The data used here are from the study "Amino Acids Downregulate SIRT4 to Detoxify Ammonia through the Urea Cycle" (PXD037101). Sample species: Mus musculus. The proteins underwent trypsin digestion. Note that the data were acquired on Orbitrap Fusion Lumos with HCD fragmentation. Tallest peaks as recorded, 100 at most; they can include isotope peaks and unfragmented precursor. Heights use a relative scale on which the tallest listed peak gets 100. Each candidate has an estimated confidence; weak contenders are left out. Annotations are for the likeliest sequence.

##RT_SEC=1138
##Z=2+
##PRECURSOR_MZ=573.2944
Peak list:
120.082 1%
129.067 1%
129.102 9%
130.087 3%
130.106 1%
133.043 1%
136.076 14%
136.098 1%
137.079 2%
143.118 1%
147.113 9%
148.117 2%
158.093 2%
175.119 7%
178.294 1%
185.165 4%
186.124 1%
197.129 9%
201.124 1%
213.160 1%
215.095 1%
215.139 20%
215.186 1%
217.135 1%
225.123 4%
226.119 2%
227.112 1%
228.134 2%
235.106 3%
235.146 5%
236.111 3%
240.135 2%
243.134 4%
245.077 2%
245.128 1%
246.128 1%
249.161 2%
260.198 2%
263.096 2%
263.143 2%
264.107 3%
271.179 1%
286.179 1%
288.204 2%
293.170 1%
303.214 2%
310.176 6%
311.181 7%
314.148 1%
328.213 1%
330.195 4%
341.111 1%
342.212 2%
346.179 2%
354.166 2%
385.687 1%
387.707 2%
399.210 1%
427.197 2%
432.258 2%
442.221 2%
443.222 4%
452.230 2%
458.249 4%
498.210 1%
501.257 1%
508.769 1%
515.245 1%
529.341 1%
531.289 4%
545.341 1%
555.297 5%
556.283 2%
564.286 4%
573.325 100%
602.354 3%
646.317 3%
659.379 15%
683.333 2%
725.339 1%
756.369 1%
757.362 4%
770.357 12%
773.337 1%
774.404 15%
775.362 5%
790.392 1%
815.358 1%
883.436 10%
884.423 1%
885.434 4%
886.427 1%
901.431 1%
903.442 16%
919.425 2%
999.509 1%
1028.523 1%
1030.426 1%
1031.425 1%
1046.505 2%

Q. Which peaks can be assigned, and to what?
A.
ion	m/z
y1	147.113
y2	303.214
y3	432.258
y4	545.341
y5	602.354
y6	659.379
y6(2+)	330.195
y7	774.404
y7(2+)	387.707
y8	903.442
y8(2+)	452.230
y9(2+)	508.769
b2	243.134
y1-H2O	129.102
y1-NH3	130.087
y5-NH3(2+)	293.170
y8-H2O	885.434
y8-NH3	886.427
y8-H2O(2+)	443.222
y9-NH3	999.509
b2-H2O	225.123
b3-H2O	354.166
a2	215.139
parent-H2O(2+)	564.286
GGL internal	228.134
y1-H2O+i	130.106
y1+i	148.117

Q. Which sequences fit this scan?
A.
#1 ELEDGGLERK (confidence 99%)